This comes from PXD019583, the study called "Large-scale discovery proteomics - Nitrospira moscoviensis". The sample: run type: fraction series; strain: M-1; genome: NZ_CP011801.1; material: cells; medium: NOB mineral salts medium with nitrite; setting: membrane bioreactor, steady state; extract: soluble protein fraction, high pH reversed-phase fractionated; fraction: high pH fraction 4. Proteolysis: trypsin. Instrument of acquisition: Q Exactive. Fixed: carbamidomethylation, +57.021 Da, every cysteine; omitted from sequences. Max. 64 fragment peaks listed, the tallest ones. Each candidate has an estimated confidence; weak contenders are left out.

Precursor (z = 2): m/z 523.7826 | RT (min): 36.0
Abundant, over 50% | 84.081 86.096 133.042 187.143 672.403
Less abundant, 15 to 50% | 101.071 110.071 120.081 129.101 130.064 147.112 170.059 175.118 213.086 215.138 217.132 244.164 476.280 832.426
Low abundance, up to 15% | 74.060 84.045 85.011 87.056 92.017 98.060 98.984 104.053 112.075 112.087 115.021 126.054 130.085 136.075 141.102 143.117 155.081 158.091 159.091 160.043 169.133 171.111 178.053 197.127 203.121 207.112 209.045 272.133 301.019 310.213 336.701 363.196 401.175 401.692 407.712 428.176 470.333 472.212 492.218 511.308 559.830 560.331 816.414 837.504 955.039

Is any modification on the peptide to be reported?
None to report.

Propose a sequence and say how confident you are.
{"TLCPVLTSR": 0.98}

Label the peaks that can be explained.
ion	m/z
a1	74.060
immonium L/I	86.096
immonium R-NH3	112.087
immonium C(cam)	133.042
y1-NH3	158.091
y1	175.118
a2	187.143
b2-H2O	197.127
b2	215.138
y6(2+)	336.701
y3	363.196
y7-H2O(2+)	407.712
b4	472.212
y4	476.280
y6	672.403
y7	832.426